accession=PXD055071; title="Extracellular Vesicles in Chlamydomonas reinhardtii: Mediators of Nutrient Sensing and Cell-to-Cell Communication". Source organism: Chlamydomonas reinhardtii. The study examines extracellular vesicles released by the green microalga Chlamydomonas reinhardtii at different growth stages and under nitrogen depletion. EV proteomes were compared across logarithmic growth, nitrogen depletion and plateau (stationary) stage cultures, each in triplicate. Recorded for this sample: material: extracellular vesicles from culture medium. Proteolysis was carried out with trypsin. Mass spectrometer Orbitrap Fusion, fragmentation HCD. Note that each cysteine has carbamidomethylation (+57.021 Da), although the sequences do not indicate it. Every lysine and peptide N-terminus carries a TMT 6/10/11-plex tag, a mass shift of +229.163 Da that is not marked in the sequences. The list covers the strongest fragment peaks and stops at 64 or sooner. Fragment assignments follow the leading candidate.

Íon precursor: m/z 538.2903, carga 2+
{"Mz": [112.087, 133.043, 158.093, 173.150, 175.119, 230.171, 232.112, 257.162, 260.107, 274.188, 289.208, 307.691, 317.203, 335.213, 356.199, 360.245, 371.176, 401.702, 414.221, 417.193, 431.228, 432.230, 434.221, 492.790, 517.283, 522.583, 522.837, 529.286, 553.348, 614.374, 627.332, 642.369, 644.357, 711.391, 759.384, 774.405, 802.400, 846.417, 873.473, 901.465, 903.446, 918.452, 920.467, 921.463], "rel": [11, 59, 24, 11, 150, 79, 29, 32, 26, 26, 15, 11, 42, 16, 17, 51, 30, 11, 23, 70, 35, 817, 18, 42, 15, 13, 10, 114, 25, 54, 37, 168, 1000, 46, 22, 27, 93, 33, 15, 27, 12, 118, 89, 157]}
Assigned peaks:
  175.12 y_1
  274.19 y_2
  434.22 y_3
  644.36 y_5
  759.38 y_6
  317.20 b_1
  432.23 b_2
  529.29 b_3
  642.37 b_4
  802.40 b_5
  901.47 b_6
  158.09 y_1-NH3
  257.16 y_2-NH3
  417.19 y_3-NH3
  627.33 y_5-NH3
  414.22 b_2-H2O
  289.21 a_1
  614.37 a_4
  774.41 a_5
  873.47 a_6
  232.11 CV-CO internal
  260.11 CV internal
  371.18 PIC internal
  112.09 imm R-NH3
  133.04 imm C(cam)
  230.17 intact tag
Best hit: SDPICVR (99%)
Chemical formula: C42[13C]4H79N12[15N]O14S
Theoretical neutral mass: 1074.5695 Da
Precursor error: -3.2 ppm
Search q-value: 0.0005
Species: Chlamydomonas reinhardtii
Observed mass: 1074.566 Da
Order taken from the database: none